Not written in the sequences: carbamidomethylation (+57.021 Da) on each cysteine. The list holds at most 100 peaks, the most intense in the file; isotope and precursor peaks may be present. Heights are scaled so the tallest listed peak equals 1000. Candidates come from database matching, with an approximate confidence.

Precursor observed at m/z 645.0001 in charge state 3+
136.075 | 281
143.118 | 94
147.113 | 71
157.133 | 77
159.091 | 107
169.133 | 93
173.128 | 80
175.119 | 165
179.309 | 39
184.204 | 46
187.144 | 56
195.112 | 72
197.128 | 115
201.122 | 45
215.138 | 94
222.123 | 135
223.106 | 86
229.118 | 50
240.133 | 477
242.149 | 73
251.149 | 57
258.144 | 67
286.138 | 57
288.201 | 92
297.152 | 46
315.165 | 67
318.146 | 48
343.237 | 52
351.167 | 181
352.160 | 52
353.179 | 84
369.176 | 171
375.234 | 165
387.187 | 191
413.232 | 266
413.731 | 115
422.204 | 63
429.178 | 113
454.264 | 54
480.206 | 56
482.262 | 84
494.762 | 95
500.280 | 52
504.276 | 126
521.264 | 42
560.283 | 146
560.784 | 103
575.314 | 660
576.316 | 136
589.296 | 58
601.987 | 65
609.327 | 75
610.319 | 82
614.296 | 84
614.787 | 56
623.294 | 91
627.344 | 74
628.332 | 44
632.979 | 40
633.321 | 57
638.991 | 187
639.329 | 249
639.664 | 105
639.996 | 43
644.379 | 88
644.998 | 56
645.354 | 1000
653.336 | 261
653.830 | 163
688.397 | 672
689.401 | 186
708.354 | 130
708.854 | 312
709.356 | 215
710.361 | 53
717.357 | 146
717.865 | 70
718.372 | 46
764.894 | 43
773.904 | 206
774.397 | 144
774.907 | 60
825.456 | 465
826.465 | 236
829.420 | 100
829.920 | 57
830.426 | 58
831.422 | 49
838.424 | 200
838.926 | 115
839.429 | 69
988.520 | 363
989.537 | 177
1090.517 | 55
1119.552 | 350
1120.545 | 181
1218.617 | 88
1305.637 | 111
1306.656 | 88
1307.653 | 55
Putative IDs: {"EKELQSVMYHLAESLR": "99%"}
Elemental formula: C84H137N23O27S
Mass error: +0.5 ppm
Share of listed intensity explained: 68%
Bond coverage: 15 of 15
Taxon: Bacillus atrophaeus
Observed mass: 1931.978 Da
Order taken from the database: none
Matched peaks: 175.12 (y1), 288.20 (y2), 375.23 (y3), 504.28 (y4), 575.31 (y5), 688.40 (y6), 825.46 (y7), 413.23 (y7^2+), 988.52 (y8), 494.76 (y8^2+), 1119.55 (y9), 560.28 (y9^2+), 1218.62 (y10), 653.34 (y11^2+), 717.36 (y12^2+), 773.90 (y13^2+), 838.42 (y14^2+), 601.99 (y15^3+), 258.14 (b2), 387.19 (b3), 628.33 (b5), 623.29 (b10^2+), 708.35 (y12-18^2+), 708.85 (y12-17^2+), 764.89 (y13-18^2+), 829.42 (y14-18^2+), 240.13 (b2-18), 369.18 (b3-18), 482.26 (b4-18), 610.32 (b5-18), 1090.52 (b9-18), 614.30 (b10-18^2+), 614.79 (b10-17^2+), 638.99 (parent-18^3+), 639.33 (parent-17^3+), 645.00 (parent^3+), 173.13 (int SL-28), 201.12 (int SL), 242.15 (int LQ), 251.15 (int HL), 297.15 (int QSV-18), 315.17 (int QSV), 318.15 (int SVM), 136.08 (immonium Y), 413.73 (y7^2+ 13C), 560.78 (y9^2+ 13C), 576.32 (y5 13C), 639.66 (parent-17^3+ 13C), 640.00 (parent-17^3+ 13C2), 689.40 (y6 13C), 709.36 (y12-17^2+ 13C), 826.47 (y7 13C), 829.92 (y14-18^2+ 13C), 830.43 (y14-18^2+ 13C2), 838.93 (y14^2+ 13C), 839.43 (y14^2+ 13C2), 1120.55 (y9 13C)

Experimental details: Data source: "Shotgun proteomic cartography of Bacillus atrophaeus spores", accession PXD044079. The sample material stems from Bacillus atrophaeus ATCC 9372. Conditions of this sample: strain: ATCC 9372; material: spores; extract: SDS-PAGE single band, trypsin digest. Proteins were subjected to digestion with trypsin. Note that the instrument was Q Exactive HF.